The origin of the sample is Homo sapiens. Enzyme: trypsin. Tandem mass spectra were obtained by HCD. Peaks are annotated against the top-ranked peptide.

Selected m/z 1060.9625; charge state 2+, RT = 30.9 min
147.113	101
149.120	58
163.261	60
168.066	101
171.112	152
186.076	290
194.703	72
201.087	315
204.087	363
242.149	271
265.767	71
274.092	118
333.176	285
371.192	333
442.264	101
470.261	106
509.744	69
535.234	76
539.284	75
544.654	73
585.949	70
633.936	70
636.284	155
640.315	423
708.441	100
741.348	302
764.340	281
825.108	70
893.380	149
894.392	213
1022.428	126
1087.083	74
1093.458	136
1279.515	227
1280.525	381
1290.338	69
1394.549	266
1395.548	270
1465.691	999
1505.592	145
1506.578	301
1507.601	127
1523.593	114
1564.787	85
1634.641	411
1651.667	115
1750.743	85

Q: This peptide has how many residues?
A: The peptide is 21 residues long.

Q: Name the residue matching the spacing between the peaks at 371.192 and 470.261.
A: A residue mass of 99.068, that of valine (V), matches the observed gap of 99.069.

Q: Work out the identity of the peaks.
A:
m/z 147.11: y1 +K
m/z 333.18: y3 +GE
m/z 535.23: y5 +SD
m/z 636.28: y6 +T
m/z 764.34: y8 +GA
m/z 893.38: y9 +E
m/z 1022.43: y10 +E
m/z 1093.46: y11 +A
m/z 1279.52: y13 +GE
m/z 1394.55: y14 +D
m/z 1523.59: y15 +Q[Deamidated]
m/z 1651.67: y16 +Q
m/z 1750.74: y17 +V
m/z 171.11: b2 +GL
m/z 242.15: b3 +A
m/z 371.19: b4 +E
m/z 470.26: b5 +V
m/z 1505.59: y15-H2O
m/z 1506.58: y15-NH3
m/z 1634.64: y16-NH3
m/z 442.26: a5
m/z 201.09: int(AE)
m/z 1395.55: y14 iso1

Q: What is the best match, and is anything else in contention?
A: {"GLAEVQQ[Deamidated]DGEAEEGATSDGEK": "95%"}

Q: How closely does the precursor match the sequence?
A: +3.5 ppm, based on a calculated m/z of 1060.9587.

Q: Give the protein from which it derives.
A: A-kinase anchor protein 12 (AKAP12, Q02952), residues 582 to 602.